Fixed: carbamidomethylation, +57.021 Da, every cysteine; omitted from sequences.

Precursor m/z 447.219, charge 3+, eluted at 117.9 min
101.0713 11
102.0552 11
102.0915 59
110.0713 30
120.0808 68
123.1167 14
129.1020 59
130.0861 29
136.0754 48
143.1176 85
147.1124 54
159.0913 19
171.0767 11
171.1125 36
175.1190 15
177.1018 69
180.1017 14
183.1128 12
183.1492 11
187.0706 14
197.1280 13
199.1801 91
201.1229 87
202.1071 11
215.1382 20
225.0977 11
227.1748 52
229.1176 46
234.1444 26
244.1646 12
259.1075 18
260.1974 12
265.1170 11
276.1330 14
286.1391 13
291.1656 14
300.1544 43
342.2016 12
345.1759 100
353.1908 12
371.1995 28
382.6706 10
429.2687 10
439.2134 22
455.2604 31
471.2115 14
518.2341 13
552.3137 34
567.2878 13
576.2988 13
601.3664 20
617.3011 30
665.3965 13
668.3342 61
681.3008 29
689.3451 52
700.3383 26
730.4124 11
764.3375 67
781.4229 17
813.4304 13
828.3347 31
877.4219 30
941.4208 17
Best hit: VADLLM[Oxidation]YM[Oxidation]HSK - 99%
Matched intensity: 42% | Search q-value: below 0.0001 | Protein match: Glyceraldehyde-3-phosphate dehydrogenase 2 (gapdh-2, Q5MJ86) | Position in protein: 324-334 | Measured neutral mass: 1338.635 Da
Annotation: y1 at 147.1124; y2 at 234.1444; y3 at 371.1995; y4 at 518.2341; y5 at 681.3008; y6 at 828.3347; y7 at 941.4208; y7++ at 471.2115; b2 at 171.1125; b3 at 286.1391; y1-H2O at 129.1020; y1-NH3 at 130.0861; y3-H2O at 353.1908; y3-H2O++ at 177.1018; y5-CH4SO at 617.3011; y6-CH4SO at 764.3375; y7-CH4SO at 877.4219; y7-CH4SO++ at 439.2134; a2 at 143.1176; int ADL at 300.1544; int DLL at 342.2016; imm H at 110.0713; imm Y at 136.0754

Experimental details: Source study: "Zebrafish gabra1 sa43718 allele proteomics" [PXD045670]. The sample was taken from Danio rerio. Sample conditions: material: whole brain homogenate. The peptides result from digestion with trypsin. Data were collected on Q Exactive.